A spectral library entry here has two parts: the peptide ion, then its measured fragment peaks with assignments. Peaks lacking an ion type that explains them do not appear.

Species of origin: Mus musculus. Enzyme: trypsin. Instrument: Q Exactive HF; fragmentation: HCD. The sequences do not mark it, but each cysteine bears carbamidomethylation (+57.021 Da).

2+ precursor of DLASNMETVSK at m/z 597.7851
129.102 (10) <y1-H2O>
130.086 (3) <y1-NH3>
131.081 (2) <int(AS-CO)>
147.112 (7) <y1>
159.076 (3) <int(AS)>
201.122 (100) <a2>
202.081 (2) <int(SN)>
216.133 (2) <y2-H2O>
229.117 (40) <b2>
234.143 (11) <y2>
273.118 (2) <int(ASN)>
300.154 (6) <b3>
333.212 (6) <y3>
434.259 (8) <y4>
545.289 (2) <y5-H2O>
563.302 (7) <y5>
694.340 (5) <y6>
808.382 (10) <y7>
877.410 (2) <y8-H2O>
895.414 (20) <y8>
948.445 (3) <y9-H2O>
966.452 (21) <y9>
P(correct): 0.99

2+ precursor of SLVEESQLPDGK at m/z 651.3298
129.102 (27) <y1-H2O>
130.086 (9) <y1-NH3>
147.112 (20) <y1>
173.128 (100) <a2>
201.122 (91) <b2>
204.133 (25) <y2>
213.086 (6) <int(PD)>
216.097 (8) <int(SQ)>
229.117 (19) <int(VE)>
231.096 (6) <int(EE-CO)>
241.080 (8) <int(EE-H2O)>
259.091 (13) <int(EE)>
300.190 (11) <b3>
319.160 (8) <y3>
327.129 (5) <int(ESQ-H2O)>
345.139 (5) <int(ESQ)>
358.158 (6) <int(VEE)>
398.201 (11) <y4-H2O>
416.212 (82) <y4>
529.297 (14) <y5>
744.387 (14) <y7>
873.430 (16) <y8>
984.452 (4) <y9-H2O>
1002.470 (20) <y9>
1003.472 (20) <y9+i>
1101.535 (10) <y10>
1102.540 (12) <y10+i>
P(correct): 0.85

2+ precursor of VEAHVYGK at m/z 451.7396
129.102 (100) <y1-H2O>
130.086 (29) <y1-NH3>
136.075 (26) <immonium Y>
147.112 (53) <y1>
181.108 (6) <int(AH-CO)>
186.123 (10) <y2-H2O>
201.122 (57) <a2>
204.133 (23) <y2>
209.102 (24) <int(AH)>
209.139 (6) <int(HV-CO)>
229.117 (34) <b2>
237.133 (11) <int(HV)>
302.165 (13) <y5(2+)>
308.170 (27) <int(AHV)>
320.134 (6) <int(EAH-H2O)>
337.683 (18) <y6(2+)>
338.145 (16) <int(EAH)>
367.196 (30) <y3>
393.199 (18) <y7-H2O(2+)>
402.204 (9) <y7(2+)>
409.218 (13) <a4>
419.201 (6) <b4-H2O>
437.213 (25) <b4>
466.264 (24) <y4>
471.232 (6) <int(AHVY)>
536.280 (8) <b5>
603.323 (18) <y5>
674.359 (39) <y6>
699.346 (5) <b6>
785.394 (6) <y7-H2O>
803.402 (32) <y7>
P(correct): 0.99

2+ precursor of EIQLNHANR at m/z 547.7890
158.092 (11) <y1-NH3>
175.118 (61) <y1>
215.138 (100) <a2>
225.122 (22) <b2-H2O>
242.148 (14) <int(IQ)>
243.132 (15) <b2>
289.160 (14) <y2>
353.180 (28) <b3-H2O>
360.197 (31) <y3>
371.191 (16) <b3>
418.211 (34) <y7-NH3(2+)>
426.723 (12) <y7(2+)>
483.265 (9) <y8(2+)>
497.256 (36) <y4>
538.781 (21) <p-H2O(2+)>
594.271 (12) <y5-NH3>
611.298 (66) <y5>
724.383 (65) <y6>
835.415 (20) <y7-NH3>
852.440 (65) <y7>
P(correct): 0.99

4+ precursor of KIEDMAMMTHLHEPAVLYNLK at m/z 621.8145
129.102 (100) <y1-H2O>
130.086 (22) <y1-NH3>
136.075 (44) <immonium Y>
141.102 (16) <int(PA-CO)>
147.112 (40) <y1>
169.097 (20) <int(PA)>
200.139 (9) <int(NL-CO)>
215.138 (24) <int(IE-CO)>
228.132 (11) <int(NL)>
239.113 (9) <int(TH)>
243.133 (10) <int(IE)>
245.076 (8) <int(ED)>
251.149 (9) <int(HL)>
260.195 (14) <y2>
267.107 (9) <int(HE)>
268.164 (10) <int(PAV)>
278.112 (13) <int(YN)>
374.238 (19) <y3>
391.196 (16) <int(LYN)>
459.275 (18) <y8(2+)>
486.255 (14) <b4>
537.302 (36) <y4>
555.589 (10) <b14(3+)>
594.762 (9) <b10(2+)>
617.294 (11) <b5>
650.386 (42) <y5>
688.331 (19) <b6>
719.835 (12) <b12(2+)>
749.454 (31) <y6>
784.354 (21) <b13(2+)>
819.371 (12) <b7>
820.491 (17) <y7>
868.397 (10) <b15(2+)>
917.542 (25) <y8>
1183.645 (9) <y10>
1301.604 (8) <b11>
P(correct): 0.99